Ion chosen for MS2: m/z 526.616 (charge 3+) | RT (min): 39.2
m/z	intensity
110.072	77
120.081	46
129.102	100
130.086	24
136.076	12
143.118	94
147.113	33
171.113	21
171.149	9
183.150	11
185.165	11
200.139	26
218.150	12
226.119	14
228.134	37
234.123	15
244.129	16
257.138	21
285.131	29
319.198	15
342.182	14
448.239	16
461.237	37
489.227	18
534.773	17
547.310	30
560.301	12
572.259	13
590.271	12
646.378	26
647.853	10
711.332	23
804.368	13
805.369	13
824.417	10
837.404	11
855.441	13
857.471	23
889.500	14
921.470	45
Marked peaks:
147.113 → y1 +K
218.150 → y2 +A
319.198 → y3 +T
448.239 → y4 +E
547.310 → y5 +V
646.378 → y6 +V
889.500 → y8 +DK
285.131 → b2 +HF
489.227 → b4 +GF
590.271 → b5 +T
804.368 → b7 +VD
129.102 → y1-18
130.086 → y1-17
200.139 → y2-18
572.259 → b5-18
257.138 → a2
244.129 → internal DK
110.072 → Imm-H
120.081 → Imm-F
805.369 → b7 M+1
Assignment: HFGFTVDKVVETAK (very strong)
Elemental formula: C73H112N18O21; Intensity explained: 56%; Order not shown by the fragments: H1-F2, G3-F4

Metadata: The sample was taken from Burkholderia sp. H5.7(2011). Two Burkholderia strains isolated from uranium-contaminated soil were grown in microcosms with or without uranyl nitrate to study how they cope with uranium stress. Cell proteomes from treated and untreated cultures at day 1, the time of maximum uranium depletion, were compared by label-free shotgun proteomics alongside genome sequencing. Proteins were proteolysed with trypsin. The instrument was Q Exactive.